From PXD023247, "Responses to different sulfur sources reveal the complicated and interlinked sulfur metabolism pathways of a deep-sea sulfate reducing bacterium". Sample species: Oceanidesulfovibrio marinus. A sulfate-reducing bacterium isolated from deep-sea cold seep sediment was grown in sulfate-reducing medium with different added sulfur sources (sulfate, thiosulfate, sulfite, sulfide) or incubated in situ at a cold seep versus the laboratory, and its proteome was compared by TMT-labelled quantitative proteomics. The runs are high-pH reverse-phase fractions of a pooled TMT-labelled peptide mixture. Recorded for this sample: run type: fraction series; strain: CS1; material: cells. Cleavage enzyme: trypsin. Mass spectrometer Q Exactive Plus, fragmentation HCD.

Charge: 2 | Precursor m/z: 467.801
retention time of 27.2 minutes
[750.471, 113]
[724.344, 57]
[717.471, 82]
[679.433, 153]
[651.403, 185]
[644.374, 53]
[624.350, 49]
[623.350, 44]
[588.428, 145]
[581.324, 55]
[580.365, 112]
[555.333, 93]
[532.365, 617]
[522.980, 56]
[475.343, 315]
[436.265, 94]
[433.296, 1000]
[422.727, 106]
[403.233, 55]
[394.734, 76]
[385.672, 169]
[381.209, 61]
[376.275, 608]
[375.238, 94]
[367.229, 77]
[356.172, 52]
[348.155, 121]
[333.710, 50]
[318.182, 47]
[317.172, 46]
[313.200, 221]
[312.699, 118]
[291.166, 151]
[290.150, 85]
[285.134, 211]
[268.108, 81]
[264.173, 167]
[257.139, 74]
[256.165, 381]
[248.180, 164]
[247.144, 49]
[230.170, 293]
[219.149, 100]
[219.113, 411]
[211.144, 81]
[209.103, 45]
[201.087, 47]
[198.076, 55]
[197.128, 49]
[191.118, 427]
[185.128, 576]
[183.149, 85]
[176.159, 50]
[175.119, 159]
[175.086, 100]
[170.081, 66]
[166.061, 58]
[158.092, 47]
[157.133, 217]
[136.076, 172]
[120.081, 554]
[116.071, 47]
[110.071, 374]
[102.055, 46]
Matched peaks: y1 +K[TMT6plex] 376.275, y2 +G 433.296, y3 +V 532.365, y4 +F 679.433, y5 +A 750.471, b2 +LA 185.128, b3 +A 256.165, b4 +F 403.233, y5-NH3++ 367.229, a2 157.133, a4 375.238, internal AF-CO 191.118, internal AF 219.113, internal FV-CO 219.149, internal FV 247.144, internal AAF 290.150, internal AFV 318.182, immonium F 120.081, tag ion 230.170
Call: LAAFVGK[TMT6plex]
Confidence in the match: 0.95
Runners-up: none found
Modifications: a TMT 6/10/11-plex tag on K7
Formula: C42[13C]4H76N9[15N]O10
Monoisotopic mass: 933.5850 Da
Source protein: Pyridoxal phosphate-dependent aminotransferase family protein (DQK91_13205, A0A6P1ZG08)
Protein positions: 96-102
Taxon: Oceanidesulfovibrio marinus
Order not fixed by the main ion series: L1-A2